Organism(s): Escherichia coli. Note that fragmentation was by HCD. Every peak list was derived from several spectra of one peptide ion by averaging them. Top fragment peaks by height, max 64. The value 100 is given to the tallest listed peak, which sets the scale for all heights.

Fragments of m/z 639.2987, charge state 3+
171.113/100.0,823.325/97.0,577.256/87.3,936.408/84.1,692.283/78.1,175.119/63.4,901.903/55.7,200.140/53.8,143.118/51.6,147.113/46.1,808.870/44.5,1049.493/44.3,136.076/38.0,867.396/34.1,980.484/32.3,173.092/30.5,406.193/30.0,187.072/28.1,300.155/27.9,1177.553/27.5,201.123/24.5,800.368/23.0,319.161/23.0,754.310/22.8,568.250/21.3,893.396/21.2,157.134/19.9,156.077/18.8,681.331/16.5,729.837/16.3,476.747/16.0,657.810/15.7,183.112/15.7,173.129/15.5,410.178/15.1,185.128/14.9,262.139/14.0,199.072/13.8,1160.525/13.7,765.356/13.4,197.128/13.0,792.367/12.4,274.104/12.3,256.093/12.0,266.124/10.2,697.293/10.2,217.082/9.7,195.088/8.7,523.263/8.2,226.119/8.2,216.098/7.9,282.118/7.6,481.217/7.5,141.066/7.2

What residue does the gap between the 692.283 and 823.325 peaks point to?
Gap: 131.042 | Match: methionine (M) | Residue mass: 131.040

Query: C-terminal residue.
Lysine, symbol K.

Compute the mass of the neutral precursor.
Subtract 1.00728 from the m/z and multiply the result by 3: 1914.874 Da.

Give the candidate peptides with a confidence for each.
LGESASGHQILMDGNSGDK (0.99)

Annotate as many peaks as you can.
171.113 = b2, 823.325 = y8, 577.256 = y6, 936.408 = y9, 692.283 = y7, 901.903 = y18++, 143.118 = a2, 147.113 = y1, 808.870 = y16++, 1049.493 = y10, 867.396 = b9, 980.484 = b10, 406.193 = y4, 187.072 = internal GE, 300.155 = b3, 1177.553 = y11, 319.161 = y3, 893.396 = y18-NH3++, 729.837 = y14++, 657.810 = y12++, 410.178 = internal SGHQ, 262.139 = y2, 199.072 = internal ES-H2O, 1160.525 = y11-NH3, 765.356 = y15++, 274.104 = internal GES, 256.093 = internal GES-H2O, 266.124 = internal HQ, 217.082 = internal ES, 195.088 = y4-NH3++, 216.098 = internal ASG, 282.118 = internal SGH

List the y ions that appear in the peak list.
y1, y2, y3, y4, y6, y7, y8, y9, y10, y11, y12, y14, y15, y16 and y18.

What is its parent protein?
Protein YhfA (yhfA, P0ADX1), residues 14 to 32.

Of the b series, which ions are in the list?
b2, b3, b9 and b10.